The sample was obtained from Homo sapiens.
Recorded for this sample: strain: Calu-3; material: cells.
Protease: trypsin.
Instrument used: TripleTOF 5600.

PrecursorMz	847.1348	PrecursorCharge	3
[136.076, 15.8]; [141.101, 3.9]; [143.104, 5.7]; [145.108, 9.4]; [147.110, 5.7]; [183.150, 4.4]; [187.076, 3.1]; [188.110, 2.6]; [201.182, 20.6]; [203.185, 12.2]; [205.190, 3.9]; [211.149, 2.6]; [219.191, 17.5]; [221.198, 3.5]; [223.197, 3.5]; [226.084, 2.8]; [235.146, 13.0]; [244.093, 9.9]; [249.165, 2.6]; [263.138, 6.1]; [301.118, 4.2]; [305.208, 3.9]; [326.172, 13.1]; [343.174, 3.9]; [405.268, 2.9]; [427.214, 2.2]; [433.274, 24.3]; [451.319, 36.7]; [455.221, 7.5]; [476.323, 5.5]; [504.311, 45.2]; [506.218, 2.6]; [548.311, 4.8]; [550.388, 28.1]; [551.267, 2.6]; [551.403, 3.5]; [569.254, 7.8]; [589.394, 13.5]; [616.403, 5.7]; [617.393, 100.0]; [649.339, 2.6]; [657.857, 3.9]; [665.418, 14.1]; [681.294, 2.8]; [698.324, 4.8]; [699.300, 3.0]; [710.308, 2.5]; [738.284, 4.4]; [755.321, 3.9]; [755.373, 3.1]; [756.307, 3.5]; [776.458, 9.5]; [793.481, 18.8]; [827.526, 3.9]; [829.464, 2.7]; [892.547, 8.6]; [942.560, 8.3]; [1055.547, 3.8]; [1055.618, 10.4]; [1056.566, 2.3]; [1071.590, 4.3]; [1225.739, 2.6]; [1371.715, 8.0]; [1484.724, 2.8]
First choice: [iTRAQ8plex]-QAIPLDENEGIYVQDVK[iTRAQ8plex]
Chance of being right: 99%
Alternative assignments: none found
Modifications: an iTRAQ 8-plex tag on the N-terminus and an iTRAQ 8-plex tag on K17
Molecular formula: C99[13C]14H183N27[15N]2O36
Backbone bonds with an ion: 13 of 16
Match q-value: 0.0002
Protein: Major vault protein (MVP, Q14764)
Position in protein: 378-394
Measured neutral mass: 2538.383 Da
What each peak is: b3 at 617.393; b2 at 504.311; y1 at 451.319; y2 at 550.388; b1 at 433.274; y4 at 793.481; immonium Y at 136.076; y3 at 665.418; a3 at 589.394; int. PLD at 326.172; y6 at 1055.618; int. EN at 244.093; y4-NH3 at 776.458; y5 at 892.547; b6 at 942.560; b10 at 1371.715; a2 at 476.323; b7 at 1071.590; int. NEG at 301.118; b5 at 827.526; int. EN-H2O at 226.084